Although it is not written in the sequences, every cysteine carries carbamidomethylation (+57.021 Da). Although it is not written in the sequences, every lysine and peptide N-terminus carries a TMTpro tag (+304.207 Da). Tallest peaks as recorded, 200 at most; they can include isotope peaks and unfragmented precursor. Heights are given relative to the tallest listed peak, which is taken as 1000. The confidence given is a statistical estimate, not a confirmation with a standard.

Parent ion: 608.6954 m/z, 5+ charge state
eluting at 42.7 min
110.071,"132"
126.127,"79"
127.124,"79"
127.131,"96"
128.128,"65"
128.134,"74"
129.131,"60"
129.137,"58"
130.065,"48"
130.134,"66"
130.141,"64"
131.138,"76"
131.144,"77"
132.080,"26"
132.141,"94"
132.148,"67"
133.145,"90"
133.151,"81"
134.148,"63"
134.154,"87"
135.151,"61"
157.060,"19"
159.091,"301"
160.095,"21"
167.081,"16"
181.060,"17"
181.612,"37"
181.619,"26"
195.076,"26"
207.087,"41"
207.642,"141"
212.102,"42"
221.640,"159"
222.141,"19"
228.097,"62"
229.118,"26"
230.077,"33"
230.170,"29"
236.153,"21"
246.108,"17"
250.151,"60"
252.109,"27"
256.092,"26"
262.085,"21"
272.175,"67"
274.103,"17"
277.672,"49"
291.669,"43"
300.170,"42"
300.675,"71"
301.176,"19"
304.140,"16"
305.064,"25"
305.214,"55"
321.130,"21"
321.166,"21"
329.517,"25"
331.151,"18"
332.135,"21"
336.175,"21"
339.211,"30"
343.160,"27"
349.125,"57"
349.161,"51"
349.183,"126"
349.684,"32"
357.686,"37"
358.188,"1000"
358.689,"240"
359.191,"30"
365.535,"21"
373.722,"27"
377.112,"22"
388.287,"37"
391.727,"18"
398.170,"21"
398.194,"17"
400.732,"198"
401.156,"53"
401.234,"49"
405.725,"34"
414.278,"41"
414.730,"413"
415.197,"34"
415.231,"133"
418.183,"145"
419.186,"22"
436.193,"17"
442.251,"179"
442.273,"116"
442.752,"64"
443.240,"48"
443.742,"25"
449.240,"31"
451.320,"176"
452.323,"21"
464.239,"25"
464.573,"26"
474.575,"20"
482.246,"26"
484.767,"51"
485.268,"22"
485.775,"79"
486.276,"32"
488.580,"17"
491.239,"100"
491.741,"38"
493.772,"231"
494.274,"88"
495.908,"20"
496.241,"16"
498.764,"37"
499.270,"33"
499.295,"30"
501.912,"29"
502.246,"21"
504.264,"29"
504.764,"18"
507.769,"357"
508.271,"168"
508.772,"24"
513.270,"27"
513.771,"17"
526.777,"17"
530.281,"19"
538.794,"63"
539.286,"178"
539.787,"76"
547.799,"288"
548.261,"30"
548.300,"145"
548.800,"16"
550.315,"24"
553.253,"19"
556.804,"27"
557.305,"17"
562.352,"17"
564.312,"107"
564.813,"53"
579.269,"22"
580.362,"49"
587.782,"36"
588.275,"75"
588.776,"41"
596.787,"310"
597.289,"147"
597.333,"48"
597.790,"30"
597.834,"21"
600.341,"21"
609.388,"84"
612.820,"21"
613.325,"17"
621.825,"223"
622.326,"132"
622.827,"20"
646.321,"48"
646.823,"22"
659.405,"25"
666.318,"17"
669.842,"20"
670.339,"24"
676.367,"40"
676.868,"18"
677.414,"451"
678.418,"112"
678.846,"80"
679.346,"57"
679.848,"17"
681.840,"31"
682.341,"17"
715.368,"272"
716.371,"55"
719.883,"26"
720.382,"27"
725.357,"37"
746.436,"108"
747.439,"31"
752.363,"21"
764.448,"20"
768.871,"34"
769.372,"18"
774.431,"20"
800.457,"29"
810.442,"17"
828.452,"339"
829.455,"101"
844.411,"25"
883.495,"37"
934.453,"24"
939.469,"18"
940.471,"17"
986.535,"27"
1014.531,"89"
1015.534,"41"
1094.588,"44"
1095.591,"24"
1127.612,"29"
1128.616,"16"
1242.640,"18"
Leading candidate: HGTDLWIDNM(+15.99)SSAVPNHS(+79.97)PEK
Posterior probability: 99%
Elemental formula: C116[13C]14H202N31[15N]4O44PS; Bond coverage: 20 of 20; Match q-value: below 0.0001; Source protein: ADP-ribosylation factor GTPase-activating protein 2 (ARFGAP2, Q8N6H7); Precursor neutral mass: 3038.441 Da
Interpreted peaks:
451.320: y1
580.362: y2
677.414: y3
339.211: y3 2+
844.411: y4
491.239: y5 2+
548.261: y6 2+
596.787: y7 2+
398.194: y7 3+
646.321: y8 2+
681.840: y9 2+
725.357: y10 2+
768.871: y11 2+
442.273: b1
221.640: b1 2+
499.295: b2
250.151: b2 2+
600.341: b3
300.675: b3 2+
715.368: b4
358.188: b4 2+
828.452: b5
414.730: b5 2+
1014.531: b6
507.769: b6 2+
1127.612: b7
564.312: b7 2+
1242.640: b8
621.825: b8 2+
678.846: b9 2+
752.363: b10 2+
562.352: y2-H2O
659.405: y3-H2O
746.436: y4-H3PO4
373.722: y4-H3PO4 2+
883.495: y5-H3PO4
442.251: y5-H3PO4 2+
1094.588: y7-H3PO4
547.799: y7-H3PO4 2+
587.782: y7-H2O 2+
588.275: y7-NH3 2+
597.333: y8-H3PO4 2+
676.367: y10-H3PO4 2+
719.883: y11-H3PO4 2+
291.669: b3-H2O 2+
349.183: b4-H2O 2+
810.442: b5-H2O
405.725: b5-H2O 2+
498.764: b6-H2O 2+
612.820: b8-H2O 2+
669.842: b9-H2O 2+
670.339: b9-NH3 2+
414.278: a1
800.457: a5
986.535: a6
212.102: internal PN
228.097: internal SSA-H2O
229.118: internal DL
230.077: internal DN
246.108: internal SSA
252.109: internal NH
256.092: internal GTD-H2O
262.085: internal NM(+15.99)
272.175: internal LW-CO
274.103: internal GTD
300.170: internal LW
305.064: internal HS(+79.97)
343.160: internal IDN
349.161: internal PNH
377.112: internal DNM(+15.99)
415.197: internal DLW
110.071: immonium H
159.091: immonium W
305.214: intact tag
126.127: tag reporter
127.124: tag reporter
127.131: tag reporter
128.128: tag reporter
128.134: tag reporter
129.131: tag reporter
129.137: tag reporter
130.134: tag reporter
130.141: tag reporter
131.138: tag reporter
131.144: tag reporter
132.141: tag reporter
132.148: tag reporter
133.145: tag reporter
133.151: tag reporter
134.148: tag reporter
134.154: tag reporter
135.151: tag reporter
160.095: immonium W iso1
222.141: b1 2+ iso1
301.176: b3 2+ iso1
349.684: b4-H2O 2+ iso1
358.689: b4 2+ iso1
359.191: b4 2+ iso2
415.231: b5 2+ iso1
442.752: y5-H3PO4 2+ iso1
452.323: y1 iso1
491.741: y5 2+ iso1
499.270: b6-H2O 2+ iso1
508.271: b6 2+ iso1
508.772: b6 2+ iso2
548.300: y7-H3PO4 2+ iso1
548.800: y7-H3PO4 2+ iso2
564.813: b7 2+ iso1
588.776: y7-NH3 2+ iso1
597.289: y7 2+ iso1
597.790: y7 2+ iso2
597.834: y8-H3PO4 2+ iso1
613.325: b8-H2O 2+ iso1
622.326: b8 2+ iso1
622.827: b8 2+ iso2
646.823: y8 2+ iso1
676.868: y10-H3PO4 2+ iso1
678.418: y3 iso1
679.346: b9 2+ iso1
679.848: b9 2+ iso2
682.341: y9 2+ iso1
716.371: b4 iso1
720.382: y11-H3PO4 2+ iso1
747.439: y4-H3PO4 iso1
769.372: y11 2+ iso1
829.455: b5 iso1
1015.534: b6 iso1
1095.591: y7-H3PO4 iso1
1128.616: b7 iso1

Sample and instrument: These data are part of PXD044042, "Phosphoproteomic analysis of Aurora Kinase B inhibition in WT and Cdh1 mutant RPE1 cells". The material is from Homo sapiens. The sample: strain: RPE1; material: cells; tmt mix: wild type and Cdh1 mutant, barasertib and untreated. The proteins were cleaved with trypsin. Mass spectrometer Orbitrap Eclipse, fragmentation HCD.